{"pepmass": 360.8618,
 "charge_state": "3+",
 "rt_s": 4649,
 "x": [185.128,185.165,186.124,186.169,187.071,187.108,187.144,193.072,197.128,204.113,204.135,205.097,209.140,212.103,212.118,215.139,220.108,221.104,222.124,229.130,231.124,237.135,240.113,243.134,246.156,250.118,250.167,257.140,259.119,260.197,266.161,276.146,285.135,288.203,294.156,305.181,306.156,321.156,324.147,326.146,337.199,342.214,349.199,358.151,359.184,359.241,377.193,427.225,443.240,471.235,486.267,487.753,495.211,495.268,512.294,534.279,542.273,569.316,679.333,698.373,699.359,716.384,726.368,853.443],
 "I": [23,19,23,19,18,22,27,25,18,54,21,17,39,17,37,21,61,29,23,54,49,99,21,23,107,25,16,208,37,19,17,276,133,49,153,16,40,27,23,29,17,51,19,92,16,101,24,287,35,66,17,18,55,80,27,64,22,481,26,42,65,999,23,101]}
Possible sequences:
#1 AGVHFGH[+15.9949]LAR | 0.90
Chemical formula: C48H73N17O12
Calculated mass: 1079.5625 Da
Error: +1.0 ppm
Peak identities:
- 246.156: y2
- 359.241: y3
- 512.294: y4
- 569.316: y5
- 716.384: y6
- 853.443: y7
- 427.225: y7++
- 229.130: y2-NH3
- 342.214: y3-NH3
- 495.268: y4-NH3
- 699.359: y6-NH3
- 185.128: int LA
- 205.097: int FG
- 209.140: int VH-CO
- 237.135: int VH
- 257.140: int HF-CO
- 285.135: int HF
- 294.156: int GVH
- 358.151: int FGH[+15.9949]
- 471.235: int FGH[+15.9949]L
- 495.211: int HFGH[+15.9949]

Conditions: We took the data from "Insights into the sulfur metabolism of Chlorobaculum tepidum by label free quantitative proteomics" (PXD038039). The material is from Chlorobaculum tepidum TLS. The sample: material: whole cell lysate; time: 20 hours post incubation. The proteins had been digested by trypsin. Note that fragmentation was by HCD.